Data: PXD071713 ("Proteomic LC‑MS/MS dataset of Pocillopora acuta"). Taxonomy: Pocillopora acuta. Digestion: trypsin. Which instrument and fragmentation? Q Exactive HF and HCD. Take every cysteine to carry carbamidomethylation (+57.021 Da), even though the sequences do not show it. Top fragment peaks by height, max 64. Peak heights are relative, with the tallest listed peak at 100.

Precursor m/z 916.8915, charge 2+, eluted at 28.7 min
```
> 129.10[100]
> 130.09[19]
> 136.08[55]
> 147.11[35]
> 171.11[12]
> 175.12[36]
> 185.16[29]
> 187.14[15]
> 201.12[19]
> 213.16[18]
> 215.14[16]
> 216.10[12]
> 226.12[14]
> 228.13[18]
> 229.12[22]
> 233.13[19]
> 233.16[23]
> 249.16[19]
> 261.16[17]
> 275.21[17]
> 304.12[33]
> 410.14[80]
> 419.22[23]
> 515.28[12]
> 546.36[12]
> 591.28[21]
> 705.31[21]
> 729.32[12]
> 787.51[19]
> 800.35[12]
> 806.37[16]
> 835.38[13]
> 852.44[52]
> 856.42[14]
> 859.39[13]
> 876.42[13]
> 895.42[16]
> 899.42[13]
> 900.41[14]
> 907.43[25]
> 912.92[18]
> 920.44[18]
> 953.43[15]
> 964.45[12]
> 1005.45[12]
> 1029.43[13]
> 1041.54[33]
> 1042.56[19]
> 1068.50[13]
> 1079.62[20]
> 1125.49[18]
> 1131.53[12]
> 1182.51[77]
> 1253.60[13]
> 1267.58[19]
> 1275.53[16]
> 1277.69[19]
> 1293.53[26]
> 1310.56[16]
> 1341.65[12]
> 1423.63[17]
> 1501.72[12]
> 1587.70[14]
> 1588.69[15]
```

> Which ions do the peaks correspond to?
y1 = 147.11, y3 = 261.16, y5 = 419.22, y7 = 591.28, y8 = 705.31, y9 = 806.37, y10 = 953.43, y12 = 1125.49, y13 = 1182.51, y14 = 1310.56, y15 = 1423.63, y17^2 = 859.39, b3 = 410.14, y1-18 = 129.10, y1-17 = 130.09, y14-17 = 1293.53, internal-GTG = 216.10

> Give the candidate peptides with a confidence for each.
DFM[+15.9949]IQGGDFTNGDGTGGK 0.99
Further peaks fit a co-eluting peptide: IFSEHDADNSGTMDM[+15.9949]YELQSALKK (3+), giving y2 = 275.21, y5 = 546.36, b6 = 729.32, b7 = 800.35, b9 = 1029.43